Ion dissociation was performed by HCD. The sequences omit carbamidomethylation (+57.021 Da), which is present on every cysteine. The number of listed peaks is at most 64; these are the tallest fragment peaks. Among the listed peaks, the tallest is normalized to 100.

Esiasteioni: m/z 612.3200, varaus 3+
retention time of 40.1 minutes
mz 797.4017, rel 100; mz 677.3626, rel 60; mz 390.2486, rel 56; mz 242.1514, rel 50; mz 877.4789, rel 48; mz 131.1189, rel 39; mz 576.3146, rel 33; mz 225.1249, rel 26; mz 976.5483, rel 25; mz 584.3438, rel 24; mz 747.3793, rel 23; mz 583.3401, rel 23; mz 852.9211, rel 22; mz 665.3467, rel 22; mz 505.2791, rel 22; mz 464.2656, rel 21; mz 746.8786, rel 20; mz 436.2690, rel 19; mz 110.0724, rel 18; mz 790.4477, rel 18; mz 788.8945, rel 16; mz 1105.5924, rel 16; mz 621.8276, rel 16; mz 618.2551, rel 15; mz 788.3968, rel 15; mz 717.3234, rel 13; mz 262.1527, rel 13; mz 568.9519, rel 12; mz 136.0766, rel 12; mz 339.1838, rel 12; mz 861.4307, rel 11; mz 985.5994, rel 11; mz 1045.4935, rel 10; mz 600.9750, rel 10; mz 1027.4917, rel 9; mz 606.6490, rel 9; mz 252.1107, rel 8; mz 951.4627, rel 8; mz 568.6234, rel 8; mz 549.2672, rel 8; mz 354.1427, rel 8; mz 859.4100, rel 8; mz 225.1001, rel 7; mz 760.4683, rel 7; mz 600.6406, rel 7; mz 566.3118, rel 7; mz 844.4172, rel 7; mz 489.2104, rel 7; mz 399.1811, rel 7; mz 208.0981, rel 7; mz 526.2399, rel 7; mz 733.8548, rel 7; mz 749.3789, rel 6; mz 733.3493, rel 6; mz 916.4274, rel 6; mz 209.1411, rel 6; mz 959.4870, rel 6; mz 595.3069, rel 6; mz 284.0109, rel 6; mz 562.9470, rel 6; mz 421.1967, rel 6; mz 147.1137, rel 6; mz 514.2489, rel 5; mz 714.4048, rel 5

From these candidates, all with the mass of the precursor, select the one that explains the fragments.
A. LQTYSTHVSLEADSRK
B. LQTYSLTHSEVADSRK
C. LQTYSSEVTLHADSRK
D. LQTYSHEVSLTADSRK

Option D: LQTYSHEVSLTADSRK. For the b and y ions, the match counts are 10 for A, 10 for B, 10 for C and 17 for D.

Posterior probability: 0.99
Labelled peaks: 110.0724 is imm. H | 136.0766 is imm. Y | 147.1137 is y1 | 225.1001 is internal-SH | 225.1249 is b2-NH3 | 242.1514 is b2 | 339.1838 is y6++ | 354.1427 is internal-SHE | 390.2486 is y3 | 421.1967 is b7-H2O++ | 489.2104 is internal-TYSH | 505.2791 is y4 | 514.2489 is b9-H2O++ | 576.3146 is y5 | 606.6490 is precursor-NH3+++ | 621.8276 is y11++ | 665.3467 is y12++ | 677.3626 is y6 | 746.8786 is y13++ | 747.3793 is y13++ 13C | 788.3968 is y14-H2O++ | 788.8945 is y14-NH3++ | 790.4477 is y7 | 797.4017 is y14++ | 852.9211 is y15-NH3++ | 861.4307 is y15++ | 877.4789 is y8 | 976.5483 is y9 | 1027.4917 is b9-H2O | 1045.4935 is b9 | 1105.5924 is y10